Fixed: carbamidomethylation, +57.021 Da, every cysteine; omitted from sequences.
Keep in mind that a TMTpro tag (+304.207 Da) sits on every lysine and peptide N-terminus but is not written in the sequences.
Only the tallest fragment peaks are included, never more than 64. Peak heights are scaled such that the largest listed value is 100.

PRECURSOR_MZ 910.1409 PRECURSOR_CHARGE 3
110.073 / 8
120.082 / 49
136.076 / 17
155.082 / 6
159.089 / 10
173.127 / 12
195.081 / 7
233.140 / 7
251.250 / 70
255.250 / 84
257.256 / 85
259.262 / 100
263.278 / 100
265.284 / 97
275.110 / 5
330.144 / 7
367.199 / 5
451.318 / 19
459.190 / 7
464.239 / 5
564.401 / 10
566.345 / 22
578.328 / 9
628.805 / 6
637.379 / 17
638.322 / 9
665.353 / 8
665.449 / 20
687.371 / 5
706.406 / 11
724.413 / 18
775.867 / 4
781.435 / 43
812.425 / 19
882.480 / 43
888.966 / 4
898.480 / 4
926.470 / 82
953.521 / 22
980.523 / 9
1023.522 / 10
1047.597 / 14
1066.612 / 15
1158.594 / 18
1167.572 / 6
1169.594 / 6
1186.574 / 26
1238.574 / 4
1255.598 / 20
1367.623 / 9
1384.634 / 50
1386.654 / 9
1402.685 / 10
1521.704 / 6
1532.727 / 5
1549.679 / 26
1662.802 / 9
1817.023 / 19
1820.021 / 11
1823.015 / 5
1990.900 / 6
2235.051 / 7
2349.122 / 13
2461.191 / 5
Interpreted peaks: 451.318 -> y_1+, 566.345 -> y_2+, 637.379 -> y_3+, 724.413 -> y_4+, 781.435 -> y_5+, 882.480 -> y_6+, 953.521 -> y_7+, 1066.612 -> y_8+, 578.328 -> b_2+, 665.353 -> b_3+, 812.425 -> b_4+, 926.470 -> b_5+, 1023.522 -> b_6+, 1186.574 -> b_7+, 1662.802 -> b_11+, 706.406 -> y_4-H2O+, 1255.598 -> b_8-H2O+, 1384.634 -> b_9-H2O+, 898.480 -> a_5+, 1158.594 -> a_7+, 120.082 -> imm. F, 136.076 -> imm. Y
Proposed peptide: CLSFNPYSEFILATGSADK - 0.99
Calculated mass: 2727.4075 Da
Matched intensity: 39%
Backbone bonds with an ion: 14 of 18
Neutral mass: 2727.401 Da
Peptide ends: one end was not made by the enzyme
Order taken from the database: C1-L2, S8-I11

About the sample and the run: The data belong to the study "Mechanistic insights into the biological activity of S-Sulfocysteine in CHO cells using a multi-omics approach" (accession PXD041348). Sample: Cricetulus griseus. Recorded for this sample: run type: fraction series; strain: CHO-K1 GS; material: cells; extract: tryptic peptides, high pH reversed-phase fraction; fraction: fraction 4. The digesting enzyme was trypsin. Mass spectrometer used: timsTOF Pro.